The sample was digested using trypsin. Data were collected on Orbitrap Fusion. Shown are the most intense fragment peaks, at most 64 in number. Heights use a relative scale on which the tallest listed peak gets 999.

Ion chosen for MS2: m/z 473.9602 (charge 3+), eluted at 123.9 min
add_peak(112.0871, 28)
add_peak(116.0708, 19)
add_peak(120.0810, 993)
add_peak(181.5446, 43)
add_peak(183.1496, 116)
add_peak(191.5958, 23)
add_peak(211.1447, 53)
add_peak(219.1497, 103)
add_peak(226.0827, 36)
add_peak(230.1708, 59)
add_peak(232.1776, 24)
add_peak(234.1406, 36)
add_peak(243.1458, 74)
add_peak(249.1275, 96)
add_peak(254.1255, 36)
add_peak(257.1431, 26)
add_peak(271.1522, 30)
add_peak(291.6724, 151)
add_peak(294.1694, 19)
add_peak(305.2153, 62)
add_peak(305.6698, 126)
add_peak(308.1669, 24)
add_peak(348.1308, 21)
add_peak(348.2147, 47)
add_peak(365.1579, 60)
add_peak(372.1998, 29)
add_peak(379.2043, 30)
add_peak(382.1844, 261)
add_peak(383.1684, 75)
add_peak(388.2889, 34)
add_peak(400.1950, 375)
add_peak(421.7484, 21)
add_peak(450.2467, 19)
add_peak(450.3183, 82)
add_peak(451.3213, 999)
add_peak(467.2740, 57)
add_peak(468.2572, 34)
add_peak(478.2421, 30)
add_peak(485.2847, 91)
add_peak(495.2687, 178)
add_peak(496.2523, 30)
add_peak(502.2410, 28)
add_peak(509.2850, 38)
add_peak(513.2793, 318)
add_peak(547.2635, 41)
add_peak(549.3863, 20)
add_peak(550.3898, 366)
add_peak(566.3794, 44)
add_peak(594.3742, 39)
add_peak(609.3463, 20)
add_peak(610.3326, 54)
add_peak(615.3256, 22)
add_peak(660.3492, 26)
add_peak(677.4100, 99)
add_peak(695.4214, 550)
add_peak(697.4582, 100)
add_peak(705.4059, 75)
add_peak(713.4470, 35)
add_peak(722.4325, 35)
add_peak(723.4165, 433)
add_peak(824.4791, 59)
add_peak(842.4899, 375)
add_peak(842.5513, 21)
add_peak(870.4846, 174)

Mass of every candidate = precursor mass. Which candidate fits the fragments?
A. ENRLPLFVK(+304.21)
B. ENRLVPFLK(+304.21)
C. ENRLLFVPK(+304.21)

A. The number of matched b and y ions is 11 for A, 5 for B and 5 for C.

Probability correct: 99%
Labelled peaks:
* 451.3213 = y1
* 120.0810 = imm(F)
* 695.4214 = a6
* 723.4165 = b6
* 400.1950 = b3
* 842.4899 = a7
* 550.3898 = y2
* 513.2793 = b4
* 382.1844 = b3-H2O
* 495.2687 = b4-H2O
* 870.4846 = b7
* 305.6698 = b5++
* 183.1496 = int. LP-CO
* 697.4582 = y3
* 485.2847 = b8++
* 383.1684 = b3-NH3
* 705.4059 = b6-H2O
* 305.2153 = cleaved tag
* 610.3326 = b5
* 211.1447 = int. LP
* 226.0827 = b2-H2O
* 271.1522 = int. NR
* 496.2523 = b4-NH3
* 372.1998 = a3
* 112.0871 = imm(R-NH3)
* 257.1431 = b4++
* 191.5958 = b3-H2O++